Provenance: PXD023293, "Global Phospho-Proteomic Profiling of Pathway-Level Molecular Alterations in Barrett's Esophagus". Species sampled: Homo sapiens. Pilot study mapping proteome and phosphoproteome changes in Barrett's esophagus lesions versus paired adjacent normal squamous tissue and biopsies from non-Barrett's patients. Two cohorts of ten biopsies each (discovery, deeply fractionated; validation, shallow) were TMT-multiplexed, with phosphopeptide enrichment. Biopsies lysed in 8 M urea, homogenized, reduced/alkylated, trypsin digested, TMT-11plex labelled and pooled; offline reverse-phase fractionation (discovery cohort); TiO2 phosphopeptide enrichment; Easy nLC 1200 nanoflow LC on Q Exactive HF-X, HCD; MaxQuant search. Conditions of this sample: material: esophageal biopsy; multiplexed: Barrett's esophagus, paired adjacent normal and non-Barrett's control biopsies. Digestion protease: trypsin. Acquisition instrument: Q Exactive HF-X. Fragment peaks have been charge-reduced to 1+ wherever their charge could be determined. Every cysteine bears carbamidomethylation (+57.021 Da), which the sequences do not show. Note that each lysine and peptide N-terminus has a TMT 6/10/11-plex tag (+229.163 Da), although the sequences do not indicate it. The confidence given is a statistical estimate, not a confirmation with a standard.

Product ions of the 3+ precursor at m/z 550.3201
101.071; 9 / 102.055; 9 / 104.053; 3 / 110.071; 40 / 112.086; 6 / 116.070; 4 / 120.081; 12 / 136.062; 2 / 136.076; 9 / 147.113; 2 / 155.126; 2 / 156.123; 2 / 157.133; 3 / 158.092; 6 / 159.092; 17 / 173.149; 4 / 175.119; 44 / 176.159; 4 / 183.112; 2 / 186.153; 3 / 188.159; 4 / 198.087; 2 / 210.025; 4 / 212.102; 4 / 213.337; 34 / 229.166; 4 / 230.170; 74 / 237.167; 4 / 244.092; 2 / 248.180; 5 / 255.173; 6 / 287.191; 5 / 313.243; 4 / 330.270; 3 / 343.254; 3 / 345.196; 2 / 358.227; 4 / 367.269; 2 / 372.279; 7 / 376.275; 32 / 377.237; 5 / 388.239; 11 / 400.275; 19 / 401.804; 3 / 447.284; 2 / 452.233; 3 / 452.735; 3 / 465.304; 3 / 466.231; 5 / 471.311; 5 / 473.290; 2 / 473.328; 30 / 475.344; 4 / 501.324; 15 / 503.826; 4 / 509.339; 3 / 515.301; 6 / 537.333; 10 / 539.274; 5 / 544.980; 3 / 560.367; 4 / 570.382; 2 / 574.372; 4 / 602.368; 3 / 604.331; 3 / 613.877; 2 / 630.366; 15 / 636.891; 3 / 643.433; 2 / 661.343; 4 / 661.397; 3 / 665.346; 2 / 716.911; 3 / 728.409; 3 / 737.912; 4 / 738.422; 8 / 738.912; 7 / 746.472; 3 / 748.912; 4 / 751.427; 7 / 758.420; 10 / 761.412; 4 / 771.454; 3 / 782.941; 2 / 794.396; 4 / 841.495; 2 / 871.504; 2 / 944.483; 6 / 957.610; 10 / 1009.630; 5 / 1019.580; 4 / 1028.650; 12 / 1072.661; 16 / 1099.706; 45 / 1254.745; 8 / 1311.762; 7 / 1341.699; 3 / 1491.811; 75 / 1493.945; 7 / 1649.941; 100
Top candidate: GTLEQIMKDR
How sure: confident
Modifications: only the fixed ones
Precursor mass error: +0.1 ppm
Intensity explained: 27%
Order not shown by the fragments: M7-D9
Explained peaks:
  101.071 imm Q
  102.055 imm E
  104.053 imm M
  112.086 imm R-NH3
  158.092 y1-NH3
  175.119 y1
  230.170 tag ion
  287.191 b1
  388.239 b2
  473.328 a3
  501.324 b3
  602.368 a4
  630.366 b4
  737.912 b9^2
  758.420 b5
  761.412 y4-NH3
  871.504 b6
  1019.580 y6